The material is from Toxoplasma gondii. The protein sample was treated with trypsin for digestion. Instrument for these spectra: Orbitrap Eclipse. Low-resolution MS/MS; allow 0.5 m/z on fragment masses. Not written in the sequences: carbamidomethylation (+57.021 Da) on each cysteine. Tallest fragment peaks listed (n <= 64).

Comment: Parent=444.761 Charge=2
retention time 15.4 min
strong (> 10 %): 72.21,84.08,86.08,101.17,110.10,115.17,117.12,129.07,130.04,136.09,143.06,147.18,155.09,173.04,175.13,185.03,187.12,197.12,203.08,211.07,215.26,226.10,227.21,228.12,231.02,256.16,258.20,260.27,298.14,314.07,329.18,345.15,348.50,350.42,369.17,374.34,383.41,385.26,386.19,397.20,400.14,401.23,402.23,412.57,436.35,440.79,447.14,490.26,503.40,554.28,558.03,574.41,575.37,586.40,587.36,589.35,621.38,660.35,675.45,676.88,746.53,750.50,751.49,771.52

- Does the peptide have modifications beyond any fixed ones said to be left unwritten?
  Nope.

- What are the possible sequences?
  AAATATALAK
Estimated probability: 98%

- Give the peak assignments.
  86.08 -> Imm-L/I | 115.17 -> a2 | 129.07 -> y1-H2O | 143.06 -> b2 | 147.18 -> y1 | 385.26 -> y4-NH3 | 503.40 -> y5 | 574.41 -> y6 | 675.45 -> y7 | 746.53 -> y8

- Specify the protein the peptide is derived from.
  RNA helicase (TGME49_312280, A0A125YKC6), residues 462 to 471.

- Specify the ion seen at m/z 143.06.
  At m/z 143.06 the ion is b2, which denotes the first 2 residues (AA), charge 1+.